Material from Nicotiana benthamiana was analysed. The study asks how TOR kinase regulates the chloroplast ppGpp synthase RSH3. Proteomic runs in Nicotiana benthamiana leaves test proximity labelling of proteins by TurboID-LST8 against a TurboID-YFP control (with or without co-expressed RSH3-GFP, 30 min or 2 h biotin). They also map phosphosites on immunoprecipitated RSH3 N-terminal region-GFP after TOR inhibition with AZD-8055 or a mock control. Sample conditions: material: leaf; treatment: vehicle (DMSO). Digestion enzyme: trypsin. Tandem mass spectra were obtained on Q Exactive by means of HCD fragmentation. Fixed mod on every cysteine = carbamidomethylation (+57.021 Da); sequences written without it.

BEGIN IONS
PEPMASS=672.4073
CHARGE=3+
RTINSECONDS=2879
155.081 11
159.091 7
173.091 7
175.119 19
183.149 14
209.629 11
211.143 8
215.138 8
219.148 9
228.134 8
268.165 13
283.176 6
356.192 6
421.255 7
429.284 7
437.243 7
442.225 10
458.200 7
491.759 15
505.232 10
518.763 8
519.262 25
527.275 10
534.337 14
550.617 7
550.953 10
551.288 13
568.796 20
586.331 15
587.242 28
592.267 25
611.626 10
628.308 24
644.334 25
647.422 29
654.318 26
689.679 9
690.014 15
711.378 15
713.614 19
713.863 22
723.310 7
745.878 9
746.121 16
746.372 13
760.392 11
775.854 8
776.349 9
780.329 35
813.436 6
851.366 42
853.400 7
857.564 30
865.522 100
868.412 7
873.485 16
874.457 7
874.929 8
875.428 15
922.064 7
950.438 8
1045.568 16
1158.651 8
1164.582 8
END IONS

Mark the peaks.
175.119 y1, 421.255 y3, 534.337 y4, 647.422 y5, 857.564 y7, 429.284 y7^2+, 865.522 y14^2+, 922.064 y15^2+, 173.091 b2, 1045.568 b9, 1158.651 b10, 155.081 b2-H2O, 268.165 b3-H2O

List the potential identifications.
ATLPYIRTEIPIIIVFR 99%

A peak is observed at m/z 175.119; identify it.
The ion y1 accounts for m/z 175.119: the last residue (R), charge 1+.